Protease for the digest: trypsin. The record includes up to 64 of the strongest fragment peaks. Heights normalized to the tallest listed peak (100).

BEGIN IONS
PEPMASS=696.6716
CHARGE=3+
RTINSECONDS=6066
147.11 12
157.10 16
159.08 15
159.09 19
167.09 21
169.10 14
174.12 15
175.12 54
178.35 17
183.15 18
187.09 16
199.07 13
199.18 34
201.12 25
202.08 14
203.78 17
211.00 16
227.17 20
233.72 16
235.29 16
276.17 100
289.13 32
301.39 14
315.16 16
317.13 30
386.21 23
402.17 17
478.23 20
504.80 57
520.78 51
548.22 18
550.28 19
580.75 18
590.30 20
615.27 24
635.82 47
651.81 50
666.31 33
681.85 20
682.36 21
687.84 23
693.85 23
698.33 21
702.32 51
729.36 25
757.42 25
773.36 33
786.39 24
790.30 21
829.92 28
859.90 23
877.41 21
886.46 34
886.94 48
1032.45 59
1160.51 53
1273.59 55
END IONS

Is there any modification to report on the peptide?
Yes, the peptide bears carbamidomethylation on the N-terminus, carbamidomethylation on C2 and carbamidomethylation on C10.

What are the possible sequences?
#1 [+57.0215]-VC[+57.0215]NSLALLQC[+57.0215]VASHSDTR	high, 85%

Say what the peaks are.
157.10 = b1 | 175.12 = y1 | 276.17 = y2 | 289.13 = a2 | 315.16 = internal NSL | 317.13 = b2 | 478.23 = y4 | 580.75 = y10++ | 693.85 = y12++ | 702.32 = b6 | 729.36 = y13++ | 773.36 = y7 | 1032.45 = y9 | 1160.51 = y10 | 1273.59 = y11

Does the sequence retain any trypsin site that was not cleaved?
Zero.

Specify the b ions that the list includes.
b1, b2 and b6.

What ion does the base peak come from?
The m/z 276.17 peak is y2, meaning the last 2 residues (TR), charge 1+.